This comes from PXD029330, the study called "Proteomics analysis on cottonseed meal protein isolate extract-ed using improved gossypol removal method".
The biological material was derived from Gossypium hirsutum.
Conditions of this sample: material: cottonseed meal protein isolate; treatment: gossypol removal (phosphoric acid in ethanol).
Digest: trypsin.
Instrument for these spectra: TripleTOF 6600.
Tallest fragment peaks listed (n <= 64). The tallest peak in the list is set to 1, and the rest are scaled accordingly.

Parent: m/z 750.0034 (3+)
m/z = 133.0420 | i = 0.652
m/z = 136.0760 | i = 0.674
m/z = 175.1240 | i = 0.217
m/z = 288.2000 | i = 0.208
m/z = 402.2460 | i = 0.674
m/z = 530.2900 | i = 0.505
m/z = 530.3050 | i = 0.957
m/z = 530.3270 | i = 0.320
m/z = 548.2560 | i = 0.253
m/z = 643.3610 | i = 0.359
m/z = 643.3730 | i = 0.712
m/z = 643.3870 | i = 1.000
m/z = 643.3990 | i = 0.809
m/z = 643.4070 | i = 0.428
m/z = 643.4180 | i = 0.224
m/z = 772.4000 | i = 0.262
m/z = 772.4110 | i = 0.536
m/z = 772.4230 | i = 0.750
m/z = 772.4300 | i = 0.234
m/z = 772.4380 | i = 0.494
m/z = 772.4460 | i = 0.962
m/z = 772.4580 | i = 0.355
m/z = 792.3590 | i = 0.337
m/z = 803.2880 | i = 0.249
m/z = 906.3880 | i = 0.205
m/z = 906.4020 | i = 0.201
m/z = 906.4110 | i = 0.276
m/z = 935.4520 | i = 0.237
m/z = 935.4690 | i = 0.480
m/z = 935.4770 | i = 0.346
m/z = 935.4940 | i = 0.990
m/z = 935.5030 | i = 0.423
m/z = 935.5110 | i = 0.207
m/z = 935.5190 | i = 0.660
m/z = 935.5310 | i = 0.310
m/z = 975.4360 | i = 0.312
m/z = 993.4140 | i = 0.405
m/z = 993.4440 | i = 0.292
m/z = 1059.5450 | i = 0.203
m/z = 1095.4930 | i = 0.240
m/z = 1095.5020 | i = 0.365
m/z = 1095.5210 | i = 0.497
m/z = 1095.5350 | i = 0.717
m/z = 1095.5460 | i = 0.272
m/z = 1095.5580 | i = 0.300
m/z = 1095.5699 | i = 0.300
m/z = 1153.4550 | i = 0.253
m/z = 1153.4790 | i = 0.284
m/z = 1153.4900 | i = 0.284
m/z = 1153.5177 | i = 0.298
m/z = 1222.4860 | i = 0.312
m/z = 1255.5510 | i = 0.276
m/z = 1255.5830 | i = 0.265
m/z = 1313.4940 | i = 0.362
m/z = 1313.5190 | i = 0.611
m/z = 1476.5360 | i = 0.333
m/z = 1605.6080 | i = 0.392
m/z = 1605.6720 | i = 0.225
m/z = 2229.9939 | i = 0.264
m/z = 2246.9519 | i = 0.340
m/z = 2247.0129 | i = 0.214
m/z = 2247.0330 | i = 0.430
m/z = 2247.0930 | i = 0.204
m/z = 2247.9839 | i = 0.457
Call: GYGTHYLNSC[Carbamidomethyl]C[Carbamidomethyl]YELQNLR
Assignment confidence: confident
Modified residues: carbamidomethylation on C10 and carbamidomethylation on C11
Calculated mass: 2246.9837 Da
Error: +2.1 ppm
Intensity explained: 34%
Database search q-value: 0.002
Source protein: 2S albumin seed storage protein (LOC107959765, A0A1U8PKJ6)
Residues: 68-85
Taxon: Gossypium hirsutum
Observed mass: 2246.988 Da
Termini: one end was not made by the enzyme
Annotation: 288.2000 y_2, 402.2460 y_3, 530.3050 y_4, 643.3870 y_5, 772.4300 y_6, 935.4940 y_7, 1095.5210 y_8, 1255.5510 y_9, 792.3590 b_7, 906.4110 b_8, 993.4440 b_9, 1153.4790 b_10, 1313.4940 b_11, 1605.6080 b_13, 975.4360 b_9-18, 2247.9839 prec, 133.0420 immonium C(cam), 136.0760 immonium Y